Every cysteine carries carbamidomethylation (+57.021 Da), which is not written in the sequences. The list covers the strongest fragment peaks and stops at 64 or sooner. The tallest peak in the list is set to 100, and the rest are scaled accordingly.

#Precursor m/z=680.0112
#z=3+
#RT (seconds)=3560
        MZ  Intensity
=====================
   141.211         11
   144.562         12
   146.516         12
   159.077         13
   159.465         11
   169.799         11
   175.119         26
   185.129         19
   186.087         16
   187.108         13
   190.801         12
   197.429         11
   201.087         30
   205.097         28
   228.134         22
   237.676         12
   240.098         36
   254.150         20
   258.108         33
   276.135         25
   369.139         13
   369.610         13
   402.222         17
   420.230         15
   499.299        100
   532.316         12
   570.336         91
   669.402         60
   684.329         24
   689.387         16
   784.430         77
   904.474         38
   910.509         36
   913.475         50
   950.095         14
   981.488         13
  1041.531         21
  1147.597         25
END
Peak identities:
- y4, 499.299
- y5, 570.336
- y7, 784.430
- y6, 669.402
- y8, 913.475
- internal QE-18, 240.098
- internal QE, 258.108
- internal EA, 201.087
- y1, 175.119
- b7, 684.329
- b2, 228.134
- y9, 1041.531
- internal AL, 185.129
- internal AN, 186.087
What it could be:
  VQEANAALAEQEDVAPVQR	confident
Chemical formula: C85H140N26O32; Calculated monoisotopic mass: 2037.0127 Da; Bond coverage: 9 of 18; Source protein: LLGL scribble cell polarity complex component 1 (llgl1, A0A8C4DP10); Species: Dicentrarchus labrax; Neutral mass: 2037.012 Da; Order taken from the database: V1-Q2, E3-A7, L8-E10, P16-Q18

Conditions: The sample was prepared from Dicentrarchus labrax. Conditions of this sample: material: liver; time: 85 days of feeding. Proteolysis was carried out with trypsin. The instrument was Q Exactive.